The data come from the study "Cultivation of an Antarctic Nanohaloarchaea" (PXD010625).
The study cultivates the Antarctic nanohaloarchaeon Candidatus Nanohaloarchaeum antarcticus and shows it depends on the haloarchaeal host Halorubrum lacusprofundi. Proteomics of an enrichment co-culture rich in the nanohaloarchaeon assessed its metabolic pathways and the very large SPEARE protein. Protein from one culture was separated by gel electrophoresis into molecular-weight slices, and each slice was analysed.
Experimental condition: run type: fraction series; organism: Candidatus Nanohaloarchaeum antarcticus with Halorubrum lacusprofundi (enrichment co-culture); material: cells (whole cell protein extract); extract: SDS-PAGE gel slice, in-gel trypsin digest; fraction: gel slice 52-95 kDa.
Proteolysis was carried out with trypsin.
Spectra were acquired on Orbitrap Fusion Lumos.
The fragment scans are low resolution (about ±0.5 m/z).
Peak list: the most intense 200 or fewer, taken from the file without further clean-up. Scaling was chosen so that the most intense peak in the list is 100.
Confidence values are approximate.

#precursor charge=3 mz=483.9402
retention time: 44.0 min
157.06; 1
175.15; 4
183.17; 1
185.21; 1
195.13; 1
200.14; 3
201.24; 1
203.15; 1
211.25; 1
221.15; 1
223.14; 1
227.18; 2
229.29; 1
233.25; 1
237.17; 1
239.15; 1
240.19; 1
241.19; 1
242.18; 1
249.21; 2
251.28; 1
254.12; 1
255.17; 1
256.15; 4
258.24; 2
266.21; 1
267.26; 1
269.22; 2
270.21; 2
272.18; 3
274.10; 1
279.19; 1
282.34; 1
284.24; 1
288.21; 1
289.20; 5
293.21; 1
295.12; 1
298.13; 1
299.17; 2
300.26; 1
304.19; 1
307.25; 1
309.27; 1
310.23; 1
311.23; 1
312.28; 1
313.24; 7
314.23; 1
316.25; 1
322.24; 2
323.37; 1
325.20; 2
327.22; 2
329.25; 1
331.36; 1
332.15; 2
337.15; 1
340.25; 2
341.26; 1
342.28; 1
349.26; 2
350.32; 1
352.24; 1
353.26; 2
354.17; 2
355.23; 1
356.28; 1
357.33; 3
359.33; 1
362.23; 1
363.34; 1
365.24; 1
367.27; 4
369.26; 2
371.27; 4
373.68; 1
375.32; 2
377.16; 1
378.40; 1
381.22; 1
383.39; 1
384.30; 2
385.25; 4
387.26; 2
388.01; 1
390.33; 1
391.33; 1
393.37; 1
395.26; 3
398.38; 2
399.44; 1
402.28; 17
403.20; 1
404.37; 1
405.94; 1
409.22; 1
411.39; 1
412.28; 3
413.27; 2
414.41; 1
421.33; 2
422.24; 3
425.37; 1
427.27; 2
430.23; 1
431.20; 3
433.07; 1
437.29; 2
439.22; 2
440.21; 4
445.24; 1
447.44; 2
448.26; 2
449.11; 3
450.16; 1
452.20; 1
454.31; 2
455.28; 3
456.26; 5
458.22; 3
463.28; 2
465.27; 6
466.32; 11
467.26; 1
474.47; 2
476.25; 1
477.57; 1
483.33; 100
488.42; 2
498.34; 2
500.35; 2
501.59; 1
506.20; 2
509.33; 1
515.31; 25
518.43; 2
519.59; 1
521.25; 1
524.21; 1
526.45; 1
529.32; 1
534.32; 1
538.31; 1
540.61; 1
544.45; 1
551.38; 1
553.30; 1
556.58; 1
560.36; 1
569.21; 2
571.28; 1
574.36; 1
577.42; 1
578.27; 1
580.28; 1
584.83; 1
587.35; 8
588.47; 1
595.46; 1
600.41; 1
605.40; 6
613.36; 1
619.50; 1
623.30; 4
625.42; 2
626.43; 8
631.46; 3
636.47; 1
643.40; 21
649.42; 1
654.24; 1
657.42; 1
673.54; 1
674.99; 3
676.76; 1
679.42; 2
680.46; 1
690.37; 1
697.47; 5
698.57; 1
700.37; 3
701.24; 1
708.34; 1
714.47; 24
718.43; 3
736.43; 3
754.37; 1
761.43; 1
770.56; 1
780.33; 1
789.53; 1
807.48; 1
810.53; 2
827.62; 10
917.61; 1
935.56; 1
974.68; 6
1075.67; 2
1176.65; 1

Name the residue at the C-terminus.
R (arginine).

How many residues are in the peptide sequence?
13 residues in total.

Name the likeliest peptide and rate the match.
SSVTTFLAQLLNR
Reliability: very strong, 99%

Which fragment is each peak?
256.15 = b3-18; 272.18 = y2-17; 289.20 = y2; 322.24 = y5^2; 375.32 = b4; 385.25 = y3-17; 395.26 = b8-18^2; 402.28 = y3; 403.20 = y3 isotope; 458.22 = b5-18; 476.25 = b5; 515.31 = y4; 623.30 = b6; 626.43 = y5-17; 643.40 = y5; 697.47 = y6-17; 698.57 = y6-17 isotope; 714.47 = y6; 718.43 = b7-18; 736.43 = b7; 807.48 = b8; 827.62 = y7; 935.56 = b9; 974.68 = y8; 1075.67 = y9

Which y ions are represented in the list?
y2, y3, y4, y5, y6, y7, y8 and y9.

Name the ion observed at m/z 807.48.
mz=807.48; ion=b8; description=the first 8 residues (SSVTTFLA), charge 1+

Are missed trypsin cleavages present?
None present.